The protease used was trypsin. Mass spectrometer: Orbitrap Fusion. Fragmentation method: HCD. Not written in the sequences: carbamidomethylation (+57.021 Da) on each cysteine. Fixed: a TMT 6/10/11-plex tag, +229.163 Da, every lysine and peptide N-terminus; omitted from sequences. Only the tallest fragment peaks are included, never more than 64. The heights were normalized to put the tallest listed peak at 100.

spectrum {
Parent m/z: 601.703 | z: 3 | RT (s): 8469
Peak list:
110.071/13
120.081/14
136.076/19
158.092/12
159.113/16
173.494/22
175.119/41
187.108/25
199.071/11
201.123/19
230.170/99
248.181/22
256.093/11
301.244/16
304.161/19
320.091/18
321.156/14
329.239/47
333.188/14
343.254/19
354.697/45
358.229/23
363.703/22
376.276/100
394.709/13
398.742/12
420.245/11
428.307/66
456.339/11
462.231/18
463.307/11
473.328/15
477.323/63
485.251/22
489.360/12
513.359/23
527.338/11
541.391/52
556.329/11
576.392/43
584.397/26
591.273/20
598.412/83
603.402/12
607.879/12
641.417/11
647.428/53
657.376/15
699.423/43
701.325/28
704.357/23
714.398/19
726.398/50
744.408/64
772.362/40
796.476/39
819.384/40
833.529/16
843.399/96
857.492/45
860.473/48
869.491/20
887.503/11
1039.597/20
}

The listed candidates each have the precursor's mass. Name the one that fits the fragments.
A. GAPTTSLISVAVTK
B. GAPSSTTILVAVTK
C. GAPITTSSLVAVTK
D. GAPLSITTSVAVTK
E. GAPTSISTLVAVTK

A, peptide GAPTTSLISVAVTK. Matches among the b and y ions: 10 for A, 5 for B, 6 for C, 6 for D and 6 for E.

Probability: 0.99
Fragment assignments:
230.170 → whole tag
358.229 → b2+
376.276 → y1+
477.323 → y2+
556.329 → b4+
576.392 → y3+
647.428 → y4+
657.376 → b5+
726.398 → b6-H2O+
744.408 → b6+
833.529 → y6+
857.492 → b7+
1039.597 → b9-H2O+
Likely co-fragmented peptide: VVIGM(+15.99)DVAASEFYR, charge 3, m/z 601.32; its peaks: y1+ 175.119, b2+ 428.307, y3+ 485.251, b3+ 541.391, b4+ 598.412, y5+ 701.325, y6+ 772.362, y7+ 843.399, b6+ 860.473